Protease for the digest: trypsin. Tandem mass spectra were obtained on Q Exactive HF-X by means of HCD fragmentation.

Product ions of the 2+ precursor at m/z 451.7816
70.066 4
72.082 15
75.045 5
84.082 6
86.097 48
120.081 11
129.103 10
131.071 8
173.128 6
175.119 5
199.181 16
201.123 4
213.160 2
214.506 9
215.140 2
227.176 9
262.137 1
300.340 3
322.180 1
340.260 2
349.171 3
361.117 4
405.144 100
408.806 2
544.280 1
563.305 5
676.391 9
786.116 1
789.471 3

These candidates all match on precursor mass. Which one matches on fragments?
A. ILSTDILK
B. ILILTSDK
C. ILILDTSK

B

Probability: 0.99
Assignments:
84.08,immonium K-NH3
86.10,immonium L/I
129.10,y(1)-H2O+
199.18,a(2)+
227.18,b(2)+
262.14,y(2)+
340.26,b(3)+
349.17,y(3)+
563.31,y(5)+
676.39,y(6)+
789.47,y(7)+